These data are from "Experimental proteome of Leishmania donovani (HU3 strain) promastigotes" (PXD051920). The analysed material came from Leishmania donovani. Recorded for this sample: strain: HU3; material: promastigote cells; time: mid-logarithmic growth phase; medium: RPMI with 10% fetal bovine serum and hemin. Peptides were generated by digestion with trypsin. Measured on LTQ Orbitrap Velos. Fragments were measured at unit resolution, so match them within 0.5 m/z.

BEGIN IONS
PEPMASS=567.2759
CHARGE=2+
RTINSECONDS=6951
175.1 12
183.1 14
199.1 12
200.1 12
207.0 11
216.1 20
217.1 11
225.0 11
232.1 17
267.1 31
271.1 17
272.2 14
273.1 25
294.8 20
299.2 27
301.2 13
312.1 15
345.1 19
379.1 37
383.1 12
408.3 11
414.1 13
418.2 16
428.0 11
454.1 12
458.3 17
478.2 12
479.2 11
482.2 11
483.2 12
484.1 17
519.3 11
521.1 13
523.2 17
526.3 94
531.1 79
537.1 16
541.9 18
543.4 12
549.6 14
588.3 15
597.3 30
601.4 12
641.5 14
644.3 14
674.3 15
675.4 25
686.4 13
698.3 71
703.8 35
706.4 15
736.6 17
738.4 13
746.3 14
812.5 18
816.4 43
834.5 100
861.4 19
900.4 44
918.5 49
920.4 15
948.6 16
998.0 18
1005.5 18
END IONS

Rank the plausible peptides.
  NTGYTAFFGR (99%)

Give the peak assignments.
y1 = 175.1, b2-NH3 = 199.1, b2 = 216.1, y2 = 232.1, b3 = 273.1, y5²⁺ = 299.2, y3 = 379.1, b4-H2O = 418.2, b5-H2O = 519.3, y4 = 526.3, y5 = 597.3, y6 = 698.3, y7 = 861.4, y8 = 918.5

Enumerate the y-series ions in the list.
y1, y2, y3, y4, y5, y6, y7 and y8.